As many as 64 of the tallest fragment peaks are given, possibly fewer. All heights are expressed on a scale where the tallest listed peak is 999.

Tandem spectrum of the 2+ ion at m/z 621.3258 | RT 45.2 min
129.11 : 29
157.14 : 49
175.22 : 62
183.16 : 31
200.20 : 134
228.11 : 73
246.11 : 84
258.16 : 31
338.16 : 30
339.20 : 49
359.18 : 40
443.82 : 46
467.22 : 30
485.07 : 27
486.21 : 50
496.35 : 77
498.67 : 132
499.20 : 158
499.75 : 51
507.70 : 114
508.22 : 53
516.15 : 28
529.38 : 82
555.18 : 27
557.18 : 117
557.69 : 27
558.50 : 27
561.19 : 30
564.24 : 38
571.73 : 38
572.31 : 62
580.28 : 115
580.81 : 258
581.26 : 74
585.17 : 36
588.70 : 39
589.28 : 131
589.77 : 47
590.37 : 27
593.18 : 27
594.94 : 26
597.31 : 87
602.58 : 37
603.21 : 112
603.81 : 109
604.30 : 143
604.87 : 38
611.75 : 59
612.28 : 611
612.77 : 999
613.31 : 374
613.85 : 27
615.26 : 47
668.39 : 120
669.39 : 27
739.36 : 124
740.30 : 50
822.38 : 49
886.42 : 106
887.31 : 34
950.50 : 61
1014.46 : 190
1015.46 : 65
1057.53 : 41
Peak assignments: [(157.14, "y1-H2O"), (175.22, "y1"), (200.20, "a2"), (246.11, "y2"), (338.16, "b3-H2O"), (339.20, "b3-NH3"), (359.18, "y3"), (443.82, "y8^2+"), (486.21, "b4-NH3"), (496.35, "y4"), (498.67, "b9^2+ or y9-H2O^2+"), (507.70, "y9^2+"), (557.18, "b5-NH3 or y10^2+"), (580.28, "y5-NH3"), (597.31, "y5"), (612.77, "precursor-H2O^2+"), (668.39, "y6"), (669.39, "y6 M+1"), (739.36, "y7"), (740.30, "y7 M+1"), (886.42, "y8"), (887.31, "y8 M+1"), (1014.46, "y9"), (1015.46, "y9 M+1")]
Best candidate: QVQM(+15.99)AATHIAR
How sure: confident, 99%
Calculated monoisotopic mass: 1240.6346 Da
Matched intensity: 47%
Bonds covered: 9 of 10
Protein: Transcription initiation factor IIB (Gtf2b, P62915)
Position in protein: 227-237
Taxon: Mus musculus
Order not fixed by the main ion series: Q1-V2

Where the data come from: Sampled organism(s): Mus musculus. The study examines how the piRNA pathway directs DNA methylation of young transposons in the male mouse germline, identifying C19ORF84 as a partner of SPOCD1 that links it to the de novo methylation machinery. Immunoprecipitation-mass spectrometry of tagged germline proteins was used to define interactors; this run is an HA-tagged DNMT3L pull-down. Proteins were digested with trypsin. The measurements used Orbitrap Fusion Lumos as the mass spectrometer and HCD for fragmentation. Expect fragment mass errors of up to 0.5 m/z.